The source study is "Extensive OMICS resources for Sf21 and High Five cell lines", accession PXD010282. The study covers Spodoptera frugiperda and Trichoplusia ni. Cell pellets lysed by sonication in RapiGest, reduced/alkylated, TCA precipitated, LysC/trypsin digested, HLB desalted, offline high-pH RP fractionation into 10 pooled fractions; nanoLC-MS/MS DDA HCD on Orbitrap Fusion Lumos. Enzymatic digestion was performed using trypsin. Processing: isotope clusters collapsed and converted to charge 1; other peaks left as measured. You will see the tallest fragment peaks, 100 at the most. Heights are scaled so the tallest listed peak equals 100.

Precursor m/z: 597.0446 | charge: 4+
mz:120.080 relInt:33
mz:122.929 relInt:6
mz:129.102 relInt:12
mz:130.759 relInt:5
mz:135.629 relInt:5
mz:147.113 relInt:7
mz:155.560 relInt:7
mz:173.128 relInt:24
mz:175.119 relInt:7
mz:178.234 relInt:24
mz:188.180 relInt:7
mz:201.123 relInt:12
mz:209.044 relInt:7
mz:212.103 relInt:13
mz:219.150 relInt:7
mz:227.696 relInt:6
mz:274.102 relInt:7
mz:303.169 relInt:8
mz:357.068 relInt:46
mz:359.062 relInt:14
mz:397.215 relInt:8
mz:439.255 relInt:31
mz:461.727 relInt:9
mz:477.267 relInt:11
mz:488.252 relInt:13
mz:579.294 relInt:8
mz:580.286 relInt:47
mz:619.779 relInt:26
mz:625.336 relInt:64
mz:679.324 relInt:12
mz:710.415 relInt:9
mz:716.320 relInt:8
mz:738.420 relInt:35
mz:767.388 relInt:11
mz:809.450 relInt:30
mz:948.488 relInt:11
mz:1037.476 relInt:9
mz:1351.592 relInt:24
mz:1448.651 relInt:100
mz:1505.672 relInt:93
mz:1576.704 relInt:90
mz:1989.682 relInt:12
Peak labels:
- 147.11: y1
- 477.27: y4
- 679.32: y6
- 461.73: y8^2
- 1037.48: y9
- 1351.59: y12
- 1448.65: y13
- 1505.67: y14
- 1576.70: y15
- 625.34: b5
- 738.42: b6
- 809.45: b7
- 129.10: y1-18
- 716.32: y13-17^2
- 212.10: int PN
- 439.26: int PILD
Possible sequences: {"WPILDIAAGPNAEDDKSDKSDK": 0.99}
Modifications: none | Mass error: -0.1 ppm | Share of listed intensity explained: 60% | Bond coverage: 11 of 21 | Species: Trichoplusia ni | Neutral mass: 2384.149 Da | Residues whose order the peaks leave open: W1-D5, N11-E13, D15-K16, S17-D18, K19-D21